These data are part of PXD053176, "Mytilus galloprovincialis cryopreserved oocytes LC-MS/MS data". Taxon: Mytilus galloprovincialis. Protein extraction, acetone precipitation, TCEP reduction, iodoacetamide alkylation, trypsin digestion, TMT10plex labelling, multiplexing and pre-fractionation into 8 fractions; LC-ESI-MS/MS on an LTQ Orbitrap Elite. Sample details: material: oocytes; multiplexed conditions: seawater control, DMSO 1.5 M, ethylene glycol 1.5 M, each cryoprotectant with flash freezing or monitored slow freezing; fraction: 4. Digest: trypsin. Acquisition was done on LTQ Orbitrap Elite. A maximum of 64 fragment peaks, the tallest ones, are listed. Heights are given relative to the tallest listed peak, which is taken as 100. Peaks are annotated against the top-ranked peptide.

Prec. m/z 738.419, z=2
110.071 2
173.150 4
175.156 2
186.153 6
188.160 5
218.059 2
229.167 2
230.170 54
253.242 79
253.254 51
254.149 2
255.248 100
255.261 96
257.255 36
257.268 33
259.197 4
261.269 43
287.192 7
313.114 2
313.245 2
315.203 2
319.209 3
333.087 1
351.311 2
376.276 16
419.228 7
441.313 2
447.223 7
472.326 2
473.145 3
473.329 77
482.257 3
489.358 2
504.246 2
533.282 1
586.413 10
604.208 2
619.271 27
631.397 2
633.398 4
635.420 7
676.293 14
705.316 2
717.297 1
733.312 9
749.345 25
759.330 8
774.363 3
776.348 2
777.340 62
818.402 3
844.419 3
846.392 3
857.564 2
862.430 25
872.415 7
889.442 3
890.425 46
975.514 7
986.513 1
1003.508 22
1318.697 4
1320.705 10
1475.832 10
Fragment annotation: 376.276 y1 +K(tmt) | 473.329 y2 +P | 586.413 y3 +I | 857.564 y6 +GTI | 287.192 b1 +(tmt)-G | 447.223 b2 +C(cam) | 504.246 b3 +G | 619.271 b4 +D | 676.293 b5 +G | 777.340 b6 +T | 890.425 b7 +I | 1003.508 b8 +I | 759.330 b6-H2O | 872.415 b7-H2O | 259.197 a1 | 419.228 a2 | 749.345 a6 | 862.430 a7 | 975.514 a8 | 1475.832 precursor | 333.087 int. C(cam)GD | 230.170 whole tag
Peptide matches:
1. (tmt)-GC(cam)GDGTIIPK(tmt) 0.99
PTMs: a TMT 6/10/11-plex tag on the N-terminus, carbamidomethylation on C2 and a TMT 6/10/11-plex tag on K10
Elemental formula: C58[13C]8H112N14[15N]2O19S
Calculated mass: 1474.8219 Da
Bonds covered: 9 of 9
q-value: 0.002